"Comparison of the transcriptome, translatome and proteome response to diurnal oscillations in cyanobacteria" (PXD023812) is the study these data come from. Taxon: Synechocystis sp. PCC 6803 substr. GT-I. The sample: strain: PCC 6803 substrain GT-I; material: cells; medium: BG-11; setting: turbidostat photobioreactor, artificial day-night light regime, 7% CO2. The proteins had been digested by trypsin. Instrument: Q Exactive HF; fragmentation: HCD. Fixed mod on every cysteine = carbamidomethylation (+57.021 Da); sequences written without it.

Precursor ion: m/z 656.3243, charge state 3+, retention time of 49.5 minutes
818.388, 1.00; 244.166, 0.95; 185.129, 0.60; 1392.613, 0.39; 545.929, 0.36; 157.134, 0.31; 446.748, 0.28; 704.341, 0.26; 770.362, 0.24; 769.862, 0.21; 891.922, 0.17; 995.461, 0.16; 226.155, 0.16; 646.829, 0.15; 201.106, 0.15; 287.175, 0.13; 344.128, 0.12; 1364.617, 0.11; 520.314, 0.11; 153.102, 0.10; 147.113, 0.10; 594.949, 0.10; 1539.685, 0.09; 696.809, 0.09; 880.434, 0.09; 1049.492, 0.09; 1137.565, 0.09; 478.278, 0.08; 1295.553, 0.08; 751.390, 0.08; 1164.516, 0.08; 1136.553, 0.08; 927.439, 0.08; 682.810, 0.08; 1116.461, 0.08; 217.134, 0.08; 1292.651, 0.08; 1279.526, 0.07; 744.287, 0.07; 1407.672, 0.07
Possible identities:
1. IAFPMDGVEDTRDYLPK [very high, 99%]
Formula: C88H135N21O28S | Error: +0.2 ppm | Cleavages seen: 11 of 16 | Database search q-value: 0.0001 | Source protein: histidine kinase (slr0322, Q55527) | Residues: 640-656 | Neutral mass: 1965.951 Da
Fragment matches: y1 = 147.113; a2 = 157.134; b2 = 185.129; y2-H2O = 226.155; y2 = 244.166; int(PMD) = 344.128; y7 2+ = 446.748; y4 = 520.314; y14 3+ = 545.929; y15 3+ = 594.949; y11 2+ = 646.829; y12 2+ = 704.341; y13 2+ = 769.862; y13 2+ 13C = 770.362; y14 2+ = 818.388; y15 2+ = 891.922; y16 2+ = 927.439; y9 = 1136.553; y9 13C = 1137.565; y11 = 1292.651; y12 = 1407.672